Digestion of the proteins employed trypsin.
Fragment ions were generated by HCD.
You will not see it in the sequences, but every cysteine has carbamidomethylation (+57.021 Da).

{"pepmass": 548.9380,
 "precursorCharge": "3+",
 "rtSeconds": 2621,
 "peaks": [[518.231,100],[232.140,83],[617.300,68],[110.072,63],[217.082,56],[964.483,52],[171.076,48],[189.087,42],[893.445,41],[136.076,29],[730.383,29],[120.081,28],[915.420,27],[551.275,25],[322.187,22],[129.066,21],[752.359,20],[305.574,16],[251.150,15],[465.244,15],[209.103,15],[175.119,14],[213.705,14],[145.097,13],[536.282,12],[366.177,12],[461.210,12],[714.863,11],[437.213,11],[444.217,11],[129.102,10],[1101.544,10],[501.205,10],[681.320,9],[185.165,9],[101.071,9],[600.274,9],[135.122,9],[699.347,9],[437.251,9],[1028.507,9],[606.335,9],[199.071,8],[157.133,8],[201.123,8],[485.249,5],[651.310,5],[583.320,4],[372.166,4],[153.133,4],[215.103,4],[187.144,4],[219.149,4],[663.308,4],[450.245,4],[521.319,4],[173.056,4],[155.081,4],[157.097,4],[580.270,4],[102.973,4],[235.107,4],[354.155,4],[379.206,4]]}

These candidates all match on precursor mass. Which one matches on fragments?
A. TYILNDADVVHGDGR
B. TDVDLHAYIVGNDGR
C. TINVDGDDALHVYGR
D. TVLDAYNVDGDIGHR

Answer B: TDVDLHAYIVGNDGR.

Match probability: 99%
What each peak is: 110.072 Imm-H, 129.102 int(VG-CO), 136.076 Imm-Y, 157.097 int(VG), 173.056 int(DG), 175.119 y1, 189.087 a2, 199.071 b2-H2O, 209.103 int(HA), 215.103 int(DV), 217.082 b2, 232.140 y2, 235.107 int(AY), 251.150 int(LH), 322.187 int(LHA), 366.177 int(DLH), 372.166 int(HAY), 437.213 int(DLHA), 461.210 y4, 465.244 int(VDLH), 485.249 int(LHAY), 501.205 y5-NH3, 518.231 y5, 551.275 y10++, 600.274 y6-NH3, 617.300 y6, 663.308 b6-H2O, 681.320 b6, 714.863 y13++, 730.383 y7, 752.359 b7, 893.445 y8, 915.420 b8, 964.483 y9, 1028.507 b9, 1101.544 y10